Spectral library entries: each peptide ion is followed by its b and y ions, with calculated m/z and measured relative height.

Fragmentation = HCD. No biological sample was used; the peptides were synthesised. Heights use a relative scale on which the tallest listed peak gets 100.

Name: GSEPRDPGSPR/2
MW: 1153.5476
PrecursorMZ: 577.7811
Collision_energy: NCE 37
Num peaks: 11
145.061 2 b2
175.119 6 y1
272.172 5 y2
359.204 1 y3
441.233 38 y8²⁺
513.278 100 y5
527.257 3 b5
628.305 4 y6
642.284 60 b6
796.358 2 b8
883.390 7 b9

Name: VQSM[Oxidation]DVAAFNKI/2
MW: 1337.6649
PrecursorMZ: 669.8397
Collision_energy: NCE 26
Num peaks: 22
228.134 53 b2
260.197 9 y2
315.166 7 b3
374.240 13 y3
462.202 2 b4
521.308 19 y4
556.276 5 y10²⁺
577.229 6 b5
592.345 16 y5
604.292 1 b11²⁺
620.306 16 y11²⁺
663.382 23 y6
676.297 6 b6
747.334 6 b7
762.451 7 y7
818.371 8 b8
877.478 13 y8
965.440 6 b9
1024.513 10 y9
1079.483 5 b10
1111.545 100 y10
1239.604 2 y11

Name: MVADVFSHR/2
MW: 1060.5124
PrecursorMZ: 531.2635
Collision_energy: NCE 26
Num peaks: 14
175.119 22 y1
231.116 38 b2
302.153 4 b3
312.178 7 y2
399.210 9 y3
416.209 29 y7²⁺
417.180 9 b4
465.743 17 y8²⁺
516.249 5 b5
546.278 23 y4
645.347 17 y5
760.374 24 y6
831.411 100 y7
930.479 10 y8

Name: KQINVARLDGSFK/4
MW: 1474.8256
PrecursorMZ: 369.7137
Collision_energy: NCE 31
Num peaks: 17
147.113 58 y1
191.110 1 y3²⁺
257.161 17 b2
294.181 28 y2
370.245 75 b3
381.213 8 y3
411.727 17 y7²⁺
438.235 25 y4
447.246 100 y8²⁺
484.288 11 b4
496.780 29 y9²⁺
553.262 6 y5
553.801 6 y10²⁺
583.356 3 b5
665.367 3 b12²⁺
666.346 4 y6
893.484 4 y8

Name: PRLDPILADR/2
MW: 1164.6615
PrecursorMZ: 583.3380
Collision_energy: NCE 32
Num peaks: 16
175.119 45 y1
254.161 13 b2
361.183 2 y3
367.245 2 b3
403.250 2 b7²⁺
474.267 2 y4
482.272 94 b4
534.812 2 y9²⁺
579.325 2 b5
684.404 100 y6
692.409 8 b6
799.431 5 y7
805.493 6 b7
876.530 3 b8
912.515 12 y8
991.557 24 b9

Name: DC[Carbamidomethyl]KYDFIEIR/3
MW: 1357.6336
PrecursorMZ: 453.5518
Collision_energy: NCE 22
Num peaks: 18
175.119 5 y1
265.668 16 y4²⁺
276.065 5 b2
288.203 22 y2
339.203 6 y5²⁺
341.629 7 b5²⁺
404.160 1 b3
415.163 9 b6²⁺
417.246 100 y3
471.705 4 b7²⁺
530.330 35 y4
542.295 13 y8²⁺
567.223 2 b4
622.311 4 y9²⁺
677.398 8 y5
682.250 17 b5
829.319 42 b6
942.403 3 b7

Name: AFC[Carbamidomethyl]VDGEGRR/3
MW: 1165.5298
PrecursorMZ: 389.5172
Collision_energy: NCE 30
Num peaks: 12
175.119 20 y1
194.624 9 y3²⁺
219.113 8 b2
287.656 68 y5²⁺
345.170 17 y6²⁺
379.143 1 b3
388.242 2 y3
394.704 39 y7²⁺
474.719 100 y8²⁺
548.254 16 y9²⁺
574.306 5 y5
689.333 4 y6

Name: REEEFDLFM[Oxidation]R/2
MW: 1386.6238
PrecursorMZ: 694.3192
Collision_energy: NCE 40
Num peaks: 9
175.119 46 y1
286.151 6 b2
415.194 9 b3
544.236 13 b4
582.307 2 y4
691.305 9 b5
806.332 100 b6
919.416 25 b7
1066.484 12 b8

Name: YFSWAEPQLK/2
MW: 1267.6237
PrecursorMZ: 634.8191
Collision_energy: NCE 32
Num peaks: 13
147.113 7 y1
260.197 11 y2
311.139 43 b2
388.255 2 y3
398.171 15 b3
436.237 3 y7²⁺
479.753 1 y8²⁺
485.308 99 y4
614.351 18 y5
685.388 59 y6
871.467 27 y7
958.499 100 y8
1105.568 11 y9

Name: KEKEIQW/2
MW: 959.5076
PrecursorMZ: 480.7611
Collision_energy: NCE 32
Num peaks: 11
205.097 100 y1
258.145 37 b2
314.687 13 b5²⁺
333.156 14 y2
378.716 9 b6²⁺
386.240 7 b3
515.282 13 b4
628.366 29 b5
703.377 13 y5
756.425 43 b6
832.420 8 y6